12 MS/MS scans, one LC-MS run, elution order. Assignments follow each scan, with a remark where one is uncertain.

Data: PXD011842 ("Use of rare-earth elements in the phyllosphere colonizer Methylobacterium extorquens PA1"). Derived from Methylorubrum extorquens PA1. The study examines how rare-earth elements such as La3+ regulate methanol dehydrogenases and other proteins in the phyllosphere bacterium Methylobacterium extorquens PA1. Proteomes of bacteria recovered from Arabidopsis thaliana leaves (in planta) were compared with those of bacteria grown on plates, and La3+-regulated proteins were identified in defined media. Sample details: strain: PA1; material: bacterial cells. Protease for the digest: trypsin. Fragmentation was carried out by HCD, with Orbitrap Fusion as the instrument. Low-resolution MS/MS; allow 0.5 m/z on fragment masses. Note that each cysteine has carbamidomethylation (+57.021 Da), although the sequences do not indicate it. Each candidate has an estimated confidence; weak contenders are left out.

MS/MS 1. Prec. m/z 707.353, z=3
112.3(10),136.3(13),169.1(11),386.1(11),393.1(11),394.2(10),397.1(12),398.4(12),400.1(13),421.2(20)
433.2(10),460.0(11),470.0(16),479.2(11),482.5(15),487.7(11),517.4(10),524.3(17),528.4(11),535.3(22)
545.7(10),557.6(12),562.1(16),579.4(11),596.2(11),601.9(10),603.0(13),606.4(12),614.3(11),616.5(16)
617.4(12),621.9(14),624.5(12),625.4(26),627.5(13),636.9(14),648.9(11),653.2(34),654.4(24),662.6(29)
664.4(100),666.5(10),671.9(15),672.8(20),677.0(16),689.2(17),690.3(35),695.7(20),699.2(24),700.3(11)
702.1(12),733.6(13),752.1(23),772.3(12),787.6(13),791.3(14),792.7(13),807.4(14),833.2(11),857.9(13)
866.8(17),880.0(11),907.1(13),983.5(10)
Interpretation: unassigned

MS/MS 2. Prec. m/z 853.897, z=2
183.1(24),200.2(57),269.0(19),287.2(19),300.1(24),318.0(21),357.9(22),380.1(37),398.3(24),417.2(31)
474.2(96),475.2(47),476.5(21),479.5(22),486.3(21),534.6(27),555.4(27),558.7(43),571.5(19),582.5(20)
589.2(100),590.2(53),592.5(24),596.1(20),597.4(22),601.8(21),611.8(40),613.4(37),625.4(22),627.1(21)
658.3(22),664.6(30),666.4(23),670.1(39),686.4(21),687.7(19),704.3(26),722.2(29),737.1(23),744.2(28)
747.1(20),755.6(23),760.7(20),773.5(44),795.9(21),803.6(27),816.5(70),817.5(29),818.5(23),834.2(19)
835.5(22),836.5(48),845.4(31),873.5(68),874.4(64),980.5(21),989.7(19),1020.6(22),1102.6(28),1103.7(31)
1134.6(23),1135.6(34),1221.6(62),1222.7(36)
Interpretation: AQANTSGGFGGGLN(deam)GGQGR
Confidence: 0.95
Monoisotopic mass: 1705.7768 Da
Backbone bonds with an ion: 9 of 18
Protein's organism: Methylorubrum extorquens
Interpreted peaks: 417.2 = y(4), 474.2 = y(5), 589.2 = y(6), 816.5 = y(9), 873.5 = y(10), 1020.6 = y(11), 1134.6 = y(13), 1221.6 = y(14), 200.2 = b(2), 486.3 = b(5), 183.1 = b(2)-NH3, 613.4 = b(7)-NH3, 817.5 = y(9) M+1, 1222.7 = y(14) M+1

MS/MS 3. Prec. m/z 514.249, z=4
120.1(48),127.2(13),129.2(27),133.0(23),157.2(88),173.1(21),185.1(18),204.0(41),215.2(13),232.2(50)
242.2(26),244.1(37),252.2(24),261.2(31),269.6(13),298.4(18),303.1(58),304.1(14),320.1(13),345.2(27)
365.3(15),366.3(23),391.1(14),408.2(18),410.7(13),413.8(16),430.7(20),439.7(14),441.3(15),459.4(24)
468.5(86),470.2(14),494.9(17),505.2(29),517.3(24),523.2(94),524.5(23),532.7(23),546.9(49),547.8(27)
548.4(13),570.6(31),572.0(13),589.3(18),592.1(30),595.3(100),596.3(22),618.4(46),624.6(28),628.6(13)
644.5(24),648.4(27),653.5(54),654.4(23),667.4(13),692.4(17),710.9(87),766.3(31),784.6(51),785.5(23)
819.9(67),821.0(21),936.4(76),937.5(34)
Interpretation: ALCAAFDQLKPEN(deam)GPHER
Confidence: 0.95
Monoisotopic mass: 2052.9687 Da
Backbone bonds with an ion: 12 of 17
Interpreted peaks: 441.3 = y(3), 269.6 = y(4)(2+), 595.3 = y(5), 298.4 = y(5)(2+), 936.4 = y(8), 532.7 = y(9)(2+), 589.3 = y(10)(2+), 653.5 = y(11)(2+), 710.9 = y(12)(2+), 784.6 = y(13)(2+), 819.9 = y(14)(2+), 570.6 = y(15)(3+), 185.1 = b(2), 345.2 = b(3), 692.4 = y(6)-H2O, 157.2 = a(2) or y(1)-H2O, 120.1 = Imm-F, 596.3 = y(5) M+1, 937.5 = y(8) M+1

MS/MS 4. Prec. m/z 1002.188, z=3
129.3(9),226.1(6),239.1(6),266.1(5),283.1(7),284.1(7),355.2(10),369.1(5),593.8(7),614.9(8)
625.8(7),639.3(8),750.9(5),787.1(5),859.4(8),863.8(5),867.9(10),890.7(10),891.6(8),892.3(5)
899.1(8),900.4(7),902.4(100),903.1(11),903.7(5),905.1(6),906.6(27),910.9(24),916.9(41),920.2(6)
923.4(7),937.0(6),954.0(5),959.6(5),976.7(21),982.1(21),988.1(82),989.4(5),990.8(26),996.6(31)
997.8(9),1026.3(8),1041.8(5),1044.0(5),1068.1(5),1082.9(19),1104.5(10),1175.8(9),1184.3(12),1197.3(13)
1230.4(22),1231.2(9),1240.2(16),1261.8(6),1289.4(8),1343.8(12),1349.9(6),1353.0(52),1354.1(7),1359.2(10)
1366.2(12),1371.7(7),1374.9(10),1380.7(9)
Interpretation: no confident match

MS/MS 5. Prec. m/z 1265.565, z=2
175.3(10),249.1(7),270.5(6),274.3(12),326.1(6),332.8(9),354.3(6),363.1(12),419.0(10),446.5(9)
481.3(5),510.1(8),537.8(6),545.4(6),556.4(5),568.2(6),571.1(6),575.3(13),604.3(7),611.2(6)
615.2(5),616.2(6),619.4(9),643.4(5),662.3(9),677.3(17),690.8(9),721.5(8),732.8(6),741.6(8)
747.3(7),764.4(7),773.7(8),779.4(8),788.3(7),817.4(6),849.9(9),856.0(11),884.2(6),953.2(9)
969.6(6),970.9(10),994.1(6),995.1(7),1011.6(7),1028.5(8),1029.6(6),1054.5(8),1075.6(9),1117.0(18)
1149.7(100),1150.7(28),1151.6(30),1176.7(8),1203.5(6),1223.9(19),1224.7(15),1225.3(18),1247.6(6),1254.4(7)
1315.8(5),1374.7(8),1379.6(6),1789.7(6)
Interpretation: TM(ox)NTYLGACQGLSPDDVDEATVR selected as M+1
Confidence: 0.85
Monoisotopic mass: 2528.1159 Da
Backbone bonds with an ion: 8 of 22
Protein's organism: Methylorubrum extorquens
Interpreted peaks: 175.3 = y(1), 274.3 = y(2), 446.5 = y(4), 575.3 = y(5), 1203.5 = y(11), 249.1 = b(2), 363.1 = b(3), 1028.5 = b(9), 779.4 = b(7)-H2O, 1011.6 = b(9)-NH3, 1029.6 = b(9) M+1

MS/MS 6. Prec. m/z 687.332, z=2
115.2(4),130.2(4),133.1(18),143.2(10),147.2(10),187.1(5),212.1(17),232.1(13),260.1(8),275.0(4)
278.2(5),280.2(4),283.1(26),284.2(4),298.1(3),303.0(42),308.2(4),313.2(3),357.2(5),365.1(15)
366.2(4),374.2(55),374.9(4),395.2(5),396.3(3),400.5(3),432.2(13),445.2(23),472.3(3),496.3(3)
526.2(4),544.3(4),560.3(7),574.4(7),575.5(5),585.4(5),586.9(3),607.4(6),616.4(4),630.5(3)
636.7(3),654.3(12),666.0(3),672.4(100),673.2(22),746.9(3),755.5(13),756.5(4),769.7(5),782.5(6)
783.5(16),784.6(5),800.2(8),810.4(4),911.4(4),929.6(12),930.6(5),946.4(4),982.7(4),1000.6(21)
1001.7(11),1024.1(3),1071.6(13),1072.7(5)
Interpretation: (carb)-VCAAEQPPLSMK
Confidence: 0.90
Monoisotopic mass: 1372.6479 Da
Backbone bonds with an ion: 9 of 11
Interpreted peaks: 147.2 = y(1), 278.2 = y(2), 365.1 = y(3), 672.4 = y(6), 929.6 = y(8), 1000.6 = y(9), 1071.6 = y(10), 616.4 = y(11)(2+), 143.2 = b(1), 303.0 = b(2), 374.2 = b(3), 445.2 = b(4), 574.4 = b(5), 130.2 = y(1)-NH3, 260.1 = y(2)-H2O, 654.3 = y(6)-H2O, 783.5 = y(7)-NH3, 911.4 = y(8)-H2O, 982.7 = y(9)-H2O, 115.2 = a(1), 366.2 = y(3) M+1, 673.2 = y(6) M+1, 784.6 = y(7)-NH3 M+1, 930.6 = y(8) M+1, 1001.7 = y(9) M+1, 1072.7 = y(10) M+1

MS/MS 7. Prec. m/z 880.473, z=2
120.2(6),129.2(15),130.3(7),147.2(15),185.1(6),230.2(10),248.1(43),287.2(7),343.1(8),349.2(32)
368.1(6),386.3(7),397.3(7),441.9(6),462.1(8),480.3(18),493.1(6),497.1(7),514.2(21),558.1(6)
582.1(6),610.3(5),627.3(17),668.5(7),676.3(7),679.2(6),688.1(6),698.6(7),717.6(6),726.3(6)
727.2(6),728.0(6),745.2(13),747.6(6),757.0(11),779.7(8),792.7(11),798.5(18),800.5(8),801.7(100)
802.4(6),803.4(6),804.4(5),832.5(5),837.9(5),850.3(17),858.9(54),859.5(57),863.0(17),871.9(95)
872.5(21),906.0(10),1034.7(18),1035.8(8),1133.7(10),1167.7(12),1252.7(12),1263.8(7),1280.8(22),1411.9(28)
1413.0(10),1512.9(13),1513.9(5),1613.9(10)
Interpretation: (carb)-DLNQLVRPSTIMTTK
Confidence: 0.40
Interpreted peaks: 147.2 = y(1), 248.1 = y(2), 349.2 = y(3), 480.3 = y(4), 1034.7 = y(9), 1133.7 = y(10), 688.1 = y(12)(2+), 745.2 = y(13)(2+), 801.7 = y(14)(2+), 386.3 = b(3), 514.2 = b(4), 627.3 = b(5), 726.3 = b(6), 441.9 = b(7)(2+), 1167.7 = b(10), 1280.8 = b(11), 1411.9 = b(12), 1512.9 = b(13), 757.0 = b(13)(2+), 1613.9 = b(14), 129.2 = y(1)-H2O, 230.2 = y(2)-H2O, 792.7 = y(14)-H2O(2+), 368.1 = b(3)-H2O, 497.1 = b(4)-NH3, 610.3 = b(5)-NH3, 1263.8 = b(11)-NH3, 798.5 = b(14)-H2O(2+), 1252.7 = a(11), 871.9 = precursor-H2O(2+), 1035.8 = y(9) M+1, 1413.0 = b(12) M+1, 1513.9 = b(13) M+1

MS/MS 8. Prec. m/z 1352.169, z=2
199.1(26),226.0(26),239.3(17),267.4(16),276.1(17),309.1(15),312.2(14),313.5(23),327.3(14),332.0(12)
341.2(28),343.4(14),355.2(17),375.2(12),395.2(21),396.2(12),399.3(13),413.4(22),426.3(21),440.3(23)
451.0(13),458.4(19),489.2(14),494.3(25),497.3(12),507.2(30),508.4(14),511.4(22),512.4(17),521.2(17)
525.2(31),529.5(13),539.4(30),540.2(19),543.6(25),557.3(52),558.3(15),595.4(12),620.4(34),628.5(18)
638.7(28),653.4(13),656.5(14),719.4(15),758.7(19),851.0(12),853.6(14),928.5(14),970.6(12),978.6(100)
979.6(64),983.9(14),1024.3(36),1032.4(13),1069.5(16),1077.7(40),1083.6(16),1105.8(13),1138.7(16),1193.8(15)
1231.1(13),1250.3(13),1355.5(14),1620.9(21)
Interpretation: VVVGSTLPSSGVTYYDVPNDYNVTR selected as M+1
Confidence: 0.80
Interpreted peaks: 276.1 = y(2), 375.2 = y(3), 489.2 = y(4), 978.6 = y(8), 1077.7 = y(9), 1355.5 = y(11), 1024.3 = y(18)(2+), 199.1 = b(2), 355.2 = b(4), 543.6 = b(6), 656.5 = b(7), 1083.6 = b(12), 525.2 = b(6)-H2O, 327.3 = a(4), 628.5 = a(7), 979.6 = y(8) M+1

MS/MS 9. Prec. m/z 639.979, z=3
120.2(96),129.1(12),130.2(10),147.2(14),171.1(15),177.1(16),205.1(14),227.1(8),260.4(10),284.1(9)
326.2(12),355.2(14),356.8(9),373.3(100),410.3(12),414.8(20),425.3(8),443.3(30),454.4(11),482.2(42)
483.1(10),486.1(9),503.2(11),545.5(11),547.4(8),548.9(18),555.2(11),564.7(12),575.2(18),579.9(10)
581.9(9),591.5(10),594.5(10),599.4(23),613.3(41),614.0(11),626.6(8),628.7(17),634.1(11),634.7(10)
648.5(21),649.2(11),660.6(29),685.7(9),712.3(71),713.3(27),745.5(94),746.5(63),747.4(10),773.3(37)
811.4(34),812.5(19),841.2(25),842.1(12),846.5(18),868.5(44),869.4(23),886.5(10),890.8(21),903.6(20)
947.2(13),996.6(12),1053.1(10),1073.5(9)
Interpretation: (carb)-DVSHMVVGFGTPGEAMLK
Confidence: 0.60
Interpreted peaks: 147.2 = y(1), 260.4 = y(2), 591.5 = y(5), 648.5 = y(6), 745.5 = y(7), 846.5 = y(8), 903.6 = y(9), 482.2 = b(4), 613.3 = b(5), 712.3 = b(6), 356.8 = b(6)(2+), 811.4 = b(7), 868.5 = b(8), 129.1 = y(1)-H2O, 373.3 = y(3)-H2O or y(7)(2+), 886.5 = b(17)(2+) or y(9)-NH3, 634.1 = precursor-H2O(3+), 120.2 = Imm-F, 483.1 = b(4) M+1, 713.3 = b(6) M+1, 812.5 = b(7) M+1, 869.4 = b(8) M+1

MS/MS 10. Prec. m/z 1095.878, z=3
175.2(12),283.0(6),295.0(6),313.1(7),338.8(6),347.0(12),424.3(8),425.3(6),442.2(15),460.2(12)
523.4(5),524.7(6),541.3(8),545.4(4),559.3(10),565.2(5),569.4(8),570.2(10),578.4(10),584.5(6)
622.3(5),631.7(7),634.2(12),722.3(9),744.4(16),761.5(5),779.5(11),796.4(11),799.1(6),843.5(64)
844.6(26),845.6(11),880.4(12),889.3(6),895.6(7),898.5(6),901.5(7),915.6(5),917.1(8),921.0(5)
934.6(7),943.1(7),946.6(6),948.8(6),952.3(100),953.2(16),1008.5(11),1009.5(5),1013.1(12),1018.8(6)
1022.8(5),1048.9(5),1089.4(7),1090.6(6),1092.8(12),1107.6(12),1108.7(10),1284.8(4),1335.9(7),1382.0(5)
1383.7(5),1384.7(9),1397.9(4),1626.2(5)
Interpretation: HQAMFEVPNTEVPN(deam)GTVVQVVQTGYVIGDR
Confidence: 0.70
Not ruled out: HQAMFEVPNTEVPNGTVVQ(deam)VVQTGYVIGDR (0.20); HQAMFEVPNTEVPNGTVVQVVQ(deam)TGYVIGDR (0.05)
Protein's organism: Methylorubrum extorquens
Interpreted peaks, taking the likeliest candidate: 175.2 = y(1), 347.0 = y(3), 460.2 = y(4), 559.3 = y(5), 722.3 = y(6), 779.5 = y(7), 880.4 = y(8), 1008.5 = y(9), 1107.6 = y(10), 952.3 = y(18)(2+), 744.4 = b(6), 843.5 = b(7), 578.4 = b(10)(2+), 1284.8 = b(11), 1383.7 = b(12), 442.2 = y(4)-H2O, 541.3 = y(5)-H2O, 761.5 = y(7)-H2O, 943.1 = y(18)-H2O(2+), 844.6 = b(7) M+1, 1009.5 = y(9) M+1, 1108.7 = y(10) M+1

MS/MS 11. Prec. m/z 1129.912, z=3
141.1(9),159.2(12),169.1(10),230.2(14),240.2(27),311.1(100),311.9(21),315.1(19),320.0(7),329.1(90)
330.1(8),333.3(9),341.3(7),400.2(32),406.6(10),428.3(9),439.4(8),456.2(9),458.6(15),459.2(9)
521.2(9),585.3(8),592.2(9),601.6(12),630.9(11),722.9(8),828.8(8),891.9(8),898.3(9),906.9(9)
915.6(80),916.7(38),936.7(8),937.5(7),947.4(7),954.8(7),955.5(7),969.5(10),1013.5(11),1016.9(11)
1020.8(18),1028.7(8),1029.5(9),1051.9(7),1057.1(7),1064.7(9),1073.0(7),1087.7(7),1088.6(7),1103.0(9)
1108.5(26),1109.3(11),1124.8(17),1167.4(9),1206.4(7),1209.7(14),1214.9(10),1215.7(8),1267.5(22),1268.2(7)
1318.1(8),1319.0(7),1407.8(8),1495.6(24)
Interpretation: (fo)-AASAAPAWTGQTAEAKDLYELGEIPPLGHVPAK
Confidence: 0.35
Interpreted peaks: 315.1 = y(3), 915.6 = y(9), 458.6 = y(9)(2+), 1028.7 = y(10), 1214.9 = y(12), 1088.6 = y(20)(2+), 1267.5 = y(24)(2+), 1318.1 = y(25)(2+), 1020.8 = y(29)(3+), 329.1 = b(4), 400.2 = b(5), 428.3 = b(9)(2+), 828.8 = b(17)(2+), 1087.7 = b(21)(2+), 240.2 = b(3)-H2O, 311.1 = b(4)-H2O, 230.2 = a(3), 159.2 = Imm-W, 916.7 = y(9) M+1, 1215.7 = y(12) M+1

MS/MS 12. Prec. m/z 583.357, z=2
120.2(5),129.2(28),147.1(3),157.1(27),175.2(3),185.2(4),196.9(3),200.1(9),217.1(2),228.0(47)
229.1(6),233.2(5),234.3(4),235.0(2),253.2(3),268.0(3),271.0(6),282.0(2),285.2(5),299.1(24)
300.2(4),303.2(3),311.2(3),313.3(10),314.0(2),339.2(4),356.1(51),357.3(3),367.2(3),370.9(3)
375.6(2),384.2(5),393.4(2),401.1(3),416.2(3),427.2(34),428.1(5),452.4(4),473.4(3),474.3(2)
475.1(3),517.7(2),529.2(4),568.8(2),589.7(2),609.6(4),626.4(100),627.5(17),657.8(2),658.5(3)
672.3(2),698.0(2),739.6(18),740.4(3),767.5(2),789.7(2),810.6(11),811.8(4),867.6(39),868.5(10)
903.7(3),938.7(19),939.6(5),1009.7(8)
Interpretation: (carb)-IAAGAIPLIQR
Confidence: 0.90
Monoisotopic mass: 1164.6979 Da
Backbone bonds with an ion: 9 of 10
Protein's organism: Methylorubrum extorquens
Interpreted peaks: 175.2 = y(1), 303.2 = y(2), 416.2 = y(3), 626.4 = y(5), 739.6 = y(6), 810.6 = y(7), 867.6 = y(8), 938.7 = y(9), 1009.7 = y(10), 157.1 = b(1), 228.0 = b(2), 299.1 = b(3), 356.1 = b(4), 427.2 = b(5), 285.2 = y(2)-H2O, 129.2 = a(1), 200.1 = a(2), 357.3 = b(4) M+1, 428.1 = b(5) M+1, 627.5 = y(5) M+1, 740.4 = y(6) M+1, 868.5 = y(8) M+1, 939.6 = y(9) M+1